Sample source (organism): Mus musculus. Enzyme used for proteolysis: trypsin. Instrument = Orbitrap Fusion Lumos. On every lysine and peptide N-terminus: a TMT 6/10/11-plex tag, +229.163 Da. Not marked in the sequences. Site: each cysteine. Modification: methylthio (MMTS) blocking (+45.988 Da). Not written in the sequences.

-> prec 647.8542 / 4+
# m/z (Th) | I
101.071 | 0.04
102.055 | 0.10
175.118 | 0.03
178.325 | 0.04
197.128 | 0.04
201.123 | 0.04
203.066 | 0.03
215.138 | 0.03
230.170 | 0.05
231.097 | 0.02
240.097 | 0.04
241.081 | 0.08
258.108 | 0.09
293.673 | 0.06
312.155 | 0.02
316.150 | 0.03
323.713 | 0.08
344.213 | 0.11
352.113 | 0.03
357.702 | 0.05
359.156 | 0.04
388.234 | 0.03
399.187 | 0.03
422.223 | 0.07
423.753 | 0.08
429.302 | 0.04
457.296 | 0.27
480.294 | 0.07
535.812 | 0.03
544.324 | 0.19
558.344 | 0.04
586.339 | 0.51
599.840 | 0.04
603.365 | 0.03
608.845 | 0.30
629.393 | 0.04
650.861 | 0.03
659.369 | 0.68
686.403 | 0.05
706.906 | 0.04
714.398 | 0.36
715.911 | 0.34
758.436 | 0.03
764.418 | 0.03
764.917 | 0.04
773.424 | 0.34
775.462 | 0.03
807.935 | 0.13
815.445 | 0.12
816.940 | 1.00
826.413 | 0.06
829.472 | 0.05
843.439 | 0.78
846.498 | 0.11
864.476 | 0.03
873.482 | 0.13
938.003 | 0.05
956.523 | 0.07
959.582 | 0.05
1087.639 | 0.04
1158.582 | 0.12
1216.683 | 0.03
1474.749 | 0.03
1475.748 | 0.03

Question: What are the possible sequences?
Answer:
#1 NLQ[+0.9840]QEISDLTEQIAEGGKR 99%

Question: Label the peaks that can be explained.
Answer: 175.118 -> y1 | 323.713 -> y4^2 | 775.462 -> y5 | 388.234 -> y5^2 | 846.498 -> y6 | 423.753 -> y6^2 | 959.582 -> y7 | 480.294 -> y7^2 | 1087.639 -> y8 | 544.324 -> y8^2 | 1216.683 -> y9 | 608.845 -> y9^2 | 659.369 -> y10^2 | 715.911 -> y11^2 | 773.424 -> y12^2 | 816.940 -> y13^2 | 873.482 -> y14^2 | 938.003 -> y15^2 | 344.213 -> b1 | 457.296 -> b2 | 586.339 -> b3 | 714.398 -> b4 | 843.439 -> b5 | 956.523 -> b6 | 1158.582 -> b8 | 629.393 -> y4-NH3 | 758.436 -> y5-NH3 | 829.472 -> y6-NH3 | 535.812 -> y8-NH3^2 | 599.840 -> y9-H2O^2 | 650.861 -> y10-NH3^2 | 706.906 -> y11-H2O^2 | 764.418 -> y12-H2O^2 | 764.917 -> y12-NH3^2 | 807.935 -> y13-H2O^2 | 864.476 -> y14-H2O^2 | 826.413 -> b5-NH3 | 429.302 -> a2 | 558.344 -> a3 | 686.403 -> a4 | 815.445 -> a5 | 197.128 -> internal LT-H2O | 201.123 -> internal IS | 203.066 -> internal SD | 215.138 -> internal LT | 231.097 -> internal TE | 258.108 -> internal Q[+0.9840]Q | 316.150 -> internal ISD | 359.156 -> internal TEQ | 101.071 -> immonium Q | 102.055 -> immonium E | 230.170 -> whole tag

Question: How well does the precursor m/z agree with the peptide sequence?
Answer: Expected m/z 647.8538; deviation +0.7 ppm.

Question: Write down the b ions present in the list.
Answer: b1, b2, b3, b4, b5, b6 and b8.

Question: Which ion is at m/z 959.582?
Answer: m/z 959.582 represents y7, namely the last 7 residues (IAEGGKR), charge 1+.